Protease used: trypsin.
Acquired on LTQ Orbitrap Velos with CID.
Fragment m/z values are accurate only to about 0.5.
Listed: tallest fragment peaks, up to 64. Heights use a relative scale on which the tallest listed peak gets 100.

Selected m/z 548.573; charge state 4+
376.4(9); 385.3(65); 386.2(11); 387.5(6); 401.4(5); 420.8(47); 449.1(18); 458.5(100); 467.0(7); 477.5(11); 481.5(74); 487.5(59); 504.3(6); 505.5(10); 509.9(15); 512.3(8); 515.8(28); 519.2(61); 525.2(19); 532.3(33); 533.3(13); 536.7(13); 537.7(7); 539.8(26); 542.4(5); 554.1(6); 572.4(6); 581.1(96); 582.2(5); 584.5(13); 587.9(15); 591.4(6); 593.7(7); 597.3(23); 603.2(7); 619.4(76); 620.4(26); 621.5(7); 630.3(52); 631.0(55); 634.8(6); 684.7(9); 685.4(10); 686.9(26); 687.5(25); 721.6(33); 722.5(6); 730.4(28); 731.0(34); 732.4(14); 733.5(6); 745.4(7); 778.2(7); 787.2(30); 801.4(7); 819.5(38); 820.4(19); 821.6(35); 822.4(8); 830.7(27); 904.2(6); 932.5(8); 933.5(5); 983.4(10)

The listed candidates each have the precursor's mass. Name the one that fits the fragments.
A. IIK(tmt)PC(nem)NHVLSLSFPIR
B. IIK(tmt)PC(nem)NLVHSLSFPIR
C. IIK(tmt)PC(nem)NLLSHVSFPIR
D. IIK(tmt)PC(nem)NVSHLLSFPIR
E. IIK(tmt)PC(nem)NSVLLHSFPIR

Chosen: A (IIK(tmt)PC(nem)NHVLSLSFPIR).

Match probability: 0.99
Peaks accounted for:
385.3 y3
386.2 y3 iso1
420.8 b8+++
458.5 b9+++
467.0 y8++
487.5 b10+++
512.3 b6++
525.2 b11+++
532.3 y4
533.3 y4 iso1
536.7 y13+++
581.1 b7++
584.5 b3
619.4 y5
620.4 y5 iso1
630.3 b8++
686.9 b9++
721.6 b10-H2O++
730.4 b10++
732.4 y6
733.5 y6 iso1
787.2 b11++
801.4 y7-H2O
819.5 y7
820.4 y7 iso1
830.7 b12++
904.2 b13++
932.5 y8
933.5 y8 iso1
983.4 y14++